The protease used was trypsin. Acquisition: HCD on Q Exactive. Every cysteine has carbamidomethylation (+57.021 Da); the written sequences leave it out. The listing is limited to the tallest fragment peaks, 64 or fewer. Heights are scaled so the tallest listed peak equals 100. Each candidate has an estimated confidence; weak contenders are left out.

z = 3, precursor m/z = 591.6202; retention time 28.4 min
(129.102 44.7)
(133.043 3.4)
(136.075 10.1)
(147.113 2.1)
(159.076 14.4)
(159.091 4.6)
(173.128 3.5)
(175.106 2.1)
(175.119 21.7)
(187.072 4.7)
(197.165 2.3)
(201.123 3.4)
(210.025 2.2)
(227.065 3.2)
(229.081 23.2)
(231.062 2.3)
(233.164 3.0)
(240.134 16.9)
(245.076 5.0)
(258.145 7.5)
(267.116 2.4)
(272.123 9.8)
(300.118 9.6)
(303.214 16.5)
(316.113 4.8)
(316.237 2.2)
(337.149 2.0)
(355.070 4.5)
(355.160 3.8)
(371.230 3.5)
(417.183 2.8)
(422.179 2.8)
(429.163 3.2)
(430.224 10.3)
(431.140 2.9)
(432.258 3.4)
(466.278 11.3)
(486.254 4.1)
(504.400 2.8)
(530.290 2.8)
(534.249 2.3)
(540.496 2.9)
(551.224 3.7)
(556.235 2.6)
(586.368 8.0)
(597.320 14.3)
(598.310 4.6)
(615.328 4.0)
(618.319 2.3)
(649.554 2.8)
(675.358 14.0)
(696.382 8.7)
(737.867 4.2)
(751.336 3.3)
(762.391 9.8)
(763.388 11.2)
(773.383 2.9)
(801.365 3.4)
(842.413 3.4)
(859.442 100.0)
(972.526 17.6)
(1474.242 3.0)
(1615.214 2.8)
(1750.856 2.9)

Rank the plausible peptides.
{"(ac)-ADAEDEKLPSGWEKR": "99%"}

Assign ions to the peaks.
internal DA-CO = 159.076, W immonium = 159.091, y1 = 175.119, internal DA = 187.072, internal ED-H2O = 227.065, b2 = 229.081, internal EK-H2O = 240.134, internal ED = 245.076, internal EK = 258.145, a3 = 272.123, b3 = 300.118, y2 = 303.214, internal DAE = 316.113, internal EKL = 371.230, b4 = 429.163, y7^2+ = 430.224, internal DAED = 431.140, y3 = 432.258, internal DEKL = 486.254, y5 = 675.358, y6 = 762.391, y7-NH3 = 842.413, y7 = 859.442, y8 = 972.526

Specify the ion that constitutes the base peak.
m/z 859.442: y7, the last 7 residues (PSGWEKR), charge 1+.